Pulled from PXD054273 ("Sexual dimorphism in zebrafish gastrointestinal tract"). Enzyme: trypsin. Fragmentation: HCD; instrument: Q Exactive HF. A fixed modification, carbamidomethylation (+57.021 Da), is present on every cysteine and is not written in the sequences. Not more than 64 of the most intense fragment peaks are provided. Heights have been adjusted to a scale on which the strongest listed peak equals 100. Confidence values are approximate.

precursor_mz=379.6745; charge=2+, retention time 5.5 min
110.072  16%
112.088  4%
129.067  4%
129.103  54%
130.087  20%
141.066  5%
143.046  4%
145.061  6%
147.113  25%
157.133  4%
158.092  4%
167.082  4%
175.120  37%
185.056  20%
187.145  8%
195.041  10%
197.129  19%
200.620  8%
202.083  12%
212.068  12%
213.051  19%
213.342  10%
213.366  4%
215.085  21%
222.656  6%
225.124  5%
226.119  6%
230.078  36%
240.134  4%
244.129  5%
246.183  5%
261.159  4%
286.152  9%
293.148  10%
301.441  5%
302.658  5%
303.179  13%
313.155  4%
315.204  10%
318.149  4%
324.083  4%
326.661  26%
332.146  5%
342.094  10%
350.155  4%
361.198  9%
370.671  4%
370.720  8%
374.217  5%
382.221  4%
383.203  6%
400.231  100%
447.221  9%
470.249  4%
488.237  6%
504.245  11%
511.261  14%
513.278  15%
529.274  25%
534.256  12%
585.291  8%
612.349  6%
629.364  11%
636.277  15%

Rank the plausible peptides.
DGGEPQR (confidence 0.95)

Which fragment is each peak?
112.088 (immonium R-NH3), 145.061 (a2), 158.092 (y1-NH3), 175.120 (y1), 202.083 (a3), 212.068 (b3-H2O), 230.078 (b3), 286.152 (y2-NH3), 303.179 (y2), 313.155 (y6-H2O(2+)), 370.671 (p-H2O(2+)), 382.221 (y3-H2O), 383.203 (y3-NH3), 400.231 (y3), 511.261 (y4-H2O), 529.274 (y4)

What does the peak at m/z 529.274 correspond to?
It is y4 at m/z 529.274: the last 4 residues (EPQR), charge 1+.